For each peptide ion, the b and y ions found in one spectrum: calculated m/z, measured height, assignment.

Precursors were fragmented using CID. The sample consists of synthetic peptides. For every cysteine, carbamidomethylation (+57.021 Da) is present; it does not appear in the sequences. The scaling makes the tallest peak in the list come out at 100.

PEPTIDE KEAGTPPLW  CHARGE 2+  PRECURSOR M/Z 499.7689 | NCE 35
205.0972	25	y1
258.1448	1	b2
292.6556	1	b6(2+)
318.1812	3	y2
329.1819	2	b3
341.1819	3	b7(2+)
386.2034	2	b4
397.7240	3	b8(2+)
415.2340	4	y3
487.2511	89	b5
512.2867	100	y4
584.3038	3	b6
613.3344	2	y5
670.3559	1	y6
681.3566	2	b7
741.3930	1	y7
794.4407	67	b8
870.4356	1	y8

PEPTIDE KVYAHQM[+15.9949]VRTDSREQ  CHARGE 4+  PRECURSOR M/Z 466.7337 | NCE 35
147.0764	1	y1
200.4482	1	b5(3+)
228.1707	2	b2
231.6392	1	b4(2+)
243.1344	1	b6(3+)
260.1297	1	y4(2+)
276.1190	1	y2
292.1462	26	b7(3+)
300.1686	17	b5(2+)
325.1690	1	b8(3+)
330.8369	1	y8(3+)
364.1979	5	b6(2+)
377.2027	1	b9(3+)
379.8488	1	y9(3+)
391.2340	1	b3
422.5349	38	y10(3+)
432.2201	3	y3
437.7156	7	b7(2+)
446.2176	7	y7(2+)
449.2276	26	b11(3+)
462.2711	1	b4
468.2213	2	y11(3+)
487.2498	3	b8(2+)
495.7518	18	y8(2+)
519.2521	41	y4
565.3004	3	b9(2+)
569.2695	33	y9(2+)
579.2775	3	y14(3+)
599.3300	11	b5
615.8242	1	b10(2+)
633.2988	100	y10(2+)
634.2791	28	y5
673.3377	1	b11(2+)
701.8282	9	y11(2+)
716.8537	1	b12(2+)
727.3886	1	b6
735.3268	3	y6
737.3468	24	y12(2+)
818.8785	2	y13(2+)
859.4256	1	b14(2+)
868.4127	1	y14(2+)
874.4240	1	b7
891.4279	1	y7
973.4924	1	b8

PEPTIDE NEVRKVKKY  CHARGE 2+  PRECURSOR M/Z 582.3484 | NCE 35
182.0812	3	y1
244.0928	1	b2
250.1348	1	b4(2+)
269.1734	1	y4(2+)
310.1761	10	y2
314.1823	1	b5(2+)
333.2209	1	y5(2+)
343.1612	1	b3
363.7165	1	b6(2+)
411.2714	1	y6(2+)
427.7640	20	b7(2+)
438.2711	5	y3
460.8056	19	y7(2+)
491.8115	100	b8(2+)
499.2623	2	b4
525.3269	1	y8(2+)
537.3395	4	y4
627.3573	3	b5
665.4344	1	y5
726.4257	8	b6
821.5356	2	y6
854.5207	44	b7
920.6040	1	y7
982.6156	2	b8
1049.6466	1	y8

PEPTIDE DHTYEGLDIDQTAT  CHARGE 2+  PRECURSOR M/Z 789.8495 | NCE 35
253.0931	2	b2
292.1503	2	y3
354.1408	2	b3
420.2089	3	y4
466.1932	1	b8(2+)
517.2042	12	b4
535.2358	10	y5
580.2487	2	b10(2+)
644.2780	15	b11(2+)
646.2467	13	b5
648.3199	7	y6
694.8019	54	b12(2+)
703.2682	10	b6
730.3204	100	b13(2+)
763.3469	25	y7
816.3522	38	b7
876.4309	2	y8
931.3792	16	b8
933.4524	12	y9
1044.4633	48	b9
1062.4950	8	y10
1159.4902	14	b10
1225.5583	1	y11
1287.5488	17	b11
1326.6060	1	y12
1388.5964	10	b12
1459.6335	1	b13

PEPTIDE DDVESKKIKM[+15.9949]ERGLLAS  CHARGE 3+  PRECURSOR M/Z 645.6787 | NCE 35
231.0612	5	b2
290.1711	1	y3
330.1296	6	b3
373.2138	1	y7(2+)
401.7007	2	b7(2+)
403.2551	1	y4
446.7315	1	y8(2+)
458.2427	4	b8(2+)
459.1722	4	b4
460.2766	3	y5
510.7790	10	y9(2+)
522.2902	9	b9(2+)
546.2042	4	b5
567.3210	11	y10(2+)
595.8079	16	b10(2+)
616.3777	17	y6
631.3685	10	y11(2+)
660.3292	1	b11(2+)
674.2991	3	b6
695.4160	11	y12(2+)
738.9319	56	y13(2+)
745.4203	6	y7
766.8905	4	b13(2+)
802.3941	12	b7
803.4532	81	y14(2+)
823.4326	17	b14(2+)
852.9875	31	y15(2+)
879.9745	64	b15(2+)
892.4557	14	y8
910.5009	4	y16(2+)
915.4782	100	b8
915.4931	100	b16(2+)
1020.5507	3	y9
1043.5731	1	b9
1133.6348	1	y10
1261.7296	1	y11

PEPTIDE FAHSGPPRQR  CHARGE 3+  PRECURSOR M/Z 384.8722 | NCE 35
175.1190	7	y1
219.1128	8	b2
222.1055	1	b4(2+)
230.1430	1	y3(2+)
250.6162	1	b5(2+)
303.1775	2	y2
327.1957	6	y5(2+)
356.1717	33	b3
399.2225	65	y7(2+)
425.7196	11	b8(2+)
443.2037	7	b4
467.7519	100	y8(2+)
489.7488	2	b9(2+)
500.2252	1	b5
503.2705	24	y9(2+)
556.3314	1	y4
597.2780	2	b6
710.4056	1	y6
850.4318	1	b8

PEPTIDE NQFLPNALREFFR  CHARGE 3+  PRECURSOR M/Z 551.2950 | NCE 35
175.1190	1	y1
235.1315	1	y3(2+)
243.1088	11	b2
322.1874	1	y2
390.1772	6	b3
434.2454	1	y6(2+)
469.2558	2	y3
503.2613	4	b4
526.7855	1	y8(2+)
527.7933	1	b9(2+)
575.3118	18	y9(2+)
592.3146	1	b10(2+)
598.2984	1	y4
600.3140	1	b5
631.8538	21	y10(2+)
665.8488	1	b11(2+)
705.3881	100	y11(2+)
714.3569	1	b6
754.3995	1	y5
769.4174	1	y12(2+)
785.3940	1	b7
898.4781	1	b8
938.5207	1	y7
1183.6218	1	b10

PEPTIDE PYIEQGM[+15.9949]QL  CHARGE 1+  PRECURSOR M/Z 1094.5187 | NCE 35
374.2074	7	b3
407.1959	4	y3
464.2173	5	y4
503.2500	22	b4
592.2759	34	y5
631.3086	60	b5
688.3301	19	b6
721.3185	20	y6
834.4026	28	y7
835.3655	34	b7
963.4241	100	b8
997.4659	3	y8

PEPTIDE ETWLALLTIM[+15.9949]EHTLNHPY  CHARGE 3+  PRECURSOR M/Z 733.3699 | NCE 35
231.0975	2	b2
279.1339	7	y2
416.1928	2	y3
417.1768	8	b3
441.2169	2	y7(2+)
505.7382	8	y8(2+)
530.2358	19	y4
530.2609	19	b4
601.2980	12	b5
643.3198	5	y5
714.3821	19	b6
744.3675	95	y6
778.3949	4	b13(2+)
827.4662	25	b7
881.4265	2	y7
891.9584	100	b15(2+)
928.5139	6	b8
960.4879	4	b16(2+)
1009.0142	2	b17(2+)
1010.4690	3	y8
1041.5979	1	b9
1157.5044	2	y9
1188.6333	1	b10

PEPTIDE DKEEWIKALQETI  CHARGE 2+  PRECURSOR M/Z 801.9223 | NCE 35
233.1496	2	y2
244.1292	4	b2
362.1922	4	y3
373.1718	12	b3
401.1925	1	b6(2+)
458.2791	1	y8(2+)
465.2400	1	b7(2+)
490.2508	14	y4
500.7585	1	b8(2+)
502.2144	18	b4
551.3188	1	y9(2+)
557.3006	4	b9(2+)
603.3348	9	y5
621.3299	9	b10(2+)
674.3719	8	y6
685.8512	55	b11(2+)
688.2937	34	b5
736.3750	100	b12(2+)
744.4089	44	y12(2+)
801.3777	1	b6
802.4669	1	y7
915.5510	56	y8
929.4727	38	b7
1000.5098	26	b8
1101.6302	48	y9
1113.5939	78	b9
1230.6729	27	y10
1241.6525	47	b10
1359.7155	26	y11
1370.6951	15	b11
1471.7427	1	b12

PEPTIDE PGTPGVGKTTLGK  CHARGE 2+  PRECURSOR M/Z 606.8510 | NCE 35
204.1343	8	y2
256.1292	26	b3
317.2183	3	y3
324.2080	1	y6(2+)
353.1819	1	b4
398.2216	2	b9(2+)
402.2529	5	y8(2+)
410.2034	2	b5
418.2660	4	y4
430.7636	5	y9(2+)
479.2900	94	y10(2+)
505.2875	5	b11(2+)
509.2718	10	b6
519.3137	15	y5
529.8138	29	y11(2+)
533.7982	21	b12(2+)
558.3246	22	y12(2+)
566.2933	4	b7
647.4086	5	y6
694.3882	6	b8
704.4301	30	y7
795.4359	2	b9
803.4985	11	y8
860.5200	12	y9
896.4836	5	b10
957.5728	100	y10
1009.5677	16	b11
1058.6205	3	y11
1066.5891	11	b12
1115.6418	3	y12

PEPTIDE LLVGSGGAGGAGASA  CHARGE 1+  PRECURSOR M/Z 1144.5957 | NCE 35
376.1827	1	y5
383.2653	1	b4
433.2041	2	y6
470.2973	2	b5
490.2256	9	y7
527.3188	2	b6
561.2627	8	y8
584.3402	5	b7
618.2842	13	y9
655.3774	19	b8
675.3057	23	y10
712.3988	26	b9
762.3376	18	y11
769.4203	10	b10
819.3591	81	y12
840.4574	68	b11
897.4789	29	b12
918.4276	64	y13
968.5160	100	b13
1031.5116	5	y14
1055.5480	93	b14

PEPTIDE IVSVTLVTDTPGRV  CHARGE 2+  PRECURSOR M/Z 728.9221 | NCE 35
213.1598	2	b2
274.1874	2	y2
300.1918	3	b3
331.2088	4	y3
373.1956	1	y7(2+)
399.2602	3	b4
428.2616	100	y4
479.2718	1	y9(2+)
500.3079	10	b5
529.3093	48	y5
579.3299	2	y11(2+)
613.3920	31	b6
622.8459	8	y12(2+)
644.3362	50	y6
670.3826	42	b13(2+)
672.3801	3	y13(2+)
712.4603	26	b7
745.3839	97	y7
813.5081	12	b8
844.4523	74	y8
928.5350	23	b9
957.5364	25	y9
1029.5826	67	b10
1058.5841	37	y10
1126.6354	1	b11
1157.6525	5	y11
1183.6569	3	b12
1244.6844	19	y12
1339.7579	1	b13
1343.7529	1	y13

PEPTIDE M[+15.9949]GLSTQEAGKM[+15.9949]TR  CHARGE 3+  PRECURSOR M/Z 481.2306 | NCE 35
138.5870	1	y2(2+)
175.1190	1	y1
205.0641	11	b2
212.1047	1	y3(2+)
276.1521	1	y4(2+)
276.1666	1	y2
304.6629	2	y5(2+)
318.1482	23	b3
405.1802	7	b4
423.2020	3	y3
468.7320	7	y8(2+)
506.2279	1	b5
510.2449	1	b10(2+)
519.2559	14	y9(2+)
551.2970	1	y4
562.7719	100	y10(2+)
583.7626	1	b11(2+)
608.3185	4	y5
619.3139	35	y11(2+)
634.2865	1	b6
647.8246	39	y12(2+)
679.3556	2	y6
763.3291	1	b7
808.3982	1	y7
834.3662	1	b8
891.3876	1	b9
936.4567	1	y8
1019.4826	1	b10
1037.5044	1	y9